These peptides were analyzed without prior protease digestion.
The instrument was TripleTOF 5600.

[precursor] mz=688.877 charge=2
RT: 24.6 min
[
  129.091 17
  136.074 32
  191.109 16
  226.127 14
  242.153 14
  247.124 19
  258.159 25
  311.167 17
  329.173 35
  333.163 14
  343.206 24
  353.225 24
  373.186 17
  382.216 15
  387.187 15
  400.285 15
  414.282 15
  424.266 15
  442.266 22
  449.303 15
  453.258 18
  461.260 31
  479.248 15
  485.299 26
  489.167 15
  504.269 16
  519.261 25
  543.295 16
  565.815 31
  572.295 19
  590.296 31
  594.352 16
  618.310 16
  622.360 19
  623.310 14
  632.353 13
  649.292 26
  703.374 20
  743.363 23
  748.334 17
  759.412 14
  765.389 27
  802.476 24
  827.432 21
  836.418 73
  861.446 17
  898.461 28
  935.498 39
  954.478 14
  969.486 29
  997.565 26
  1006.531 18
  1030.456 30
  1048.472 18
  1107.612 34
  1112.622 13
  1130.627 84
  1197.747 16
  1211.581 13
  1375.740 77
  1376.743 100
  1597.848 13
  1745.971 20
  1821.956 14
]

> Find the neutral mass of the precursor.
(m/z − 1.00728) × 2 = 1375.739 Da.

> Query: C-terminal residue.
Aspartate [D].

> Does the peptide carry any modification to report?
Negative.

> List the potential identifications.
IGVTAVAFNKELD
How sure: 0.99

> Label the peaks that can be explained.
1376.743: precursor
1130.627: b11
836.418: y7
935.498: y8
461.260: internal AFNK
565.815: b11^2
765.389: y6
519.261: internal FNKE
353.225: b4-H2O
442.266: b5
247.124: y2
622.360: b12^2
1006.531: y9
748.334: y6-NH3
618.310: y5
594.352: b7-H2O
504.269: y4
424.266: b5-H2O
333.163: internal AFN
242.153: internal AVA
623.310: y12-H2O^2
1112.622: b11-H2O
632.353: y12^2

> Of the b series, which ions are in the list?
b5, b11 and b12.